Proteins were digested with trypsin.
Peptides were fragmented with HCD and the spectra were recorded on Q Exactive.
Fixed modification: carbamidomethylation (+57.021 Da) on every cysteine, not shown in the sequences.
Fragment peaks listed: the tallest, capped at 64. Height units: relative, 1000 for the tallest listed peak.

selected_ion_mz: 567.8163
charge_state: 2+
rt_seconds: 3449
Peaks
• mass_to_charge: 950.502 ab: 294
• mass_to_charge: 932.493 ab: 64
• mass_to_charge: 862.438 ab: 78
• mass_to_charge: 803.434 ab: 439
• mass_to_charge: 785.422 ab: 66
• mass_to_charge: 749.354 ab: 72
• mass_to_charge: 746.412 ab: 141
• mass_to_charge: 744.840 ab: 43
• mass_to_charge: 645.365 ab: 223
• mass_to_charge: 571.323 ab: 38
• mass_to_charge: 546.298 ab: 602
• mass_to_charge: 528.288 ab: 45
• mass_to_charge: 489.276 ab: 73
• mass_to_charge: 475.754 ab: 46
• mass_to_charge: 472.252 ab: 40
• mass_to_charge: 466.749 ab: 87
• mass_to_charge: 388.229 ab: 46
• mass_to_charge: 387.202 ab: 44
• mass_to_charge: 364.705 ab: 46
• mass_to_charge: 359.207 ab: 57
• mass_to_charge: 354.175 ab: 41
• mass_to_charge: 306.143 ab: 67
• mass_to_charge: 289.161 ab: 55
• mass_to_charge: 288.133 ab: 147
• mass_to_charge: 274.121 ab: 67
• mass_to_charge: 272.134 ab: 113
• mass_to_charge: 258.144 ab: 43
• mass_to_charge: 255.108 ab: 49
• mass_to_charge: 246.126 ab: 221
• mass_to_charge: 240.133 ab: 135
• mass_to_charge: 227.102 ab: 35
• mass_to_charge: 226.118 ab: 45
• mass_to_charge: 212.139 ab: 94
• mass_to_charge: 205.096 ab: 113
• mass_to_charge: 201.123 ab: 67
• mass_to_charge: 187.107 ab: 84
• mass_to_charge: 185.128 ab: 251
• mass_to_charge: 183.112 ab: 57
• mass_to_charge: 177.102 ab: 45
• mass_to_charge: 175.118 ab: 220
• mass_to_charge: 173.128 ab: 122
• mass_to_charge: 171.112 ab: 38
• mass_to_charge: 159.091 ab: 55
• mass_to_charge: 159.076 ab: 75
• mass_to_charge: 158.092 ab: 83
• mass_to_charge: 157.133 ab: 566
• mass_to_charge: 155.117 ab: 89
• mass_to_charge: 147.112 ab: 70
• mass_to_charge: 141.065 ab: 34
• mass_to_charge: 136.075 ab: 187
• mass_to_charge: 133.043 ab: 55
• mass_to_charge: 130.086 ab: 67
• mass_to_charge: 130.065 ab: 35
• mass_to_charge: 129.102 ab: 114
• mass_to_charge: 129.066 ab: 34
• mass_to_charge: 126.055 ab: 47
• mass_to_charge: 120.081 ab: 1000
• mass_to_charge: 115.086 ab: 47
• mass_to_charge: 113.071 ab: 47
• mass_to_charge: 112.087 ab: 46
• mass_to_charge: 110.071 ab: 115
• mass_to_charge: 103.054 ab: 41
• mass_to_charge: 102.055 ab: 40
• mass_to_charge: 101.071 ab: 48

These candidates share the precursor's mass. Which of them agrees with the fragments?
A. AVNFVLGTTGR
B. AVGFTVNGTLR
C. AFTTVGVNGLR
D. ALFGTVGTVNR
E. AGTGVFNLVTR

D

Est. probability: 99%
Peak identities:
120.081	F immonium
546.298	y5
157.133	a2
803.434	y8
950.502	y9
185.128	b2
645.365	y6
175.118	y1
288.133	internal FGT-H2O
746.412	y7
240.133	internal GTV-H2O
173.128	internal TV-CO
272.134	y2-NH3
205.096	internal FG
466.749	y9-H2O++
158.092	y1-NH3
159.076	internal GT
489.276	y4
306.143	internal FGT
201.123	internal TV
785.422	y8-H2O
932.493	y9-H2O
183.112	internal TV-H2O
289.161	y2
388.229	y3
475.754	y9++
364.705	y7-H2O++
112.087	R-NH3 immonium
528.288	y5-H2O
177.102	internal FG-CO
258.144	internal GTV
472.252	b5-H2O
571.323	b6-H2O
141.065	internal GT-H2O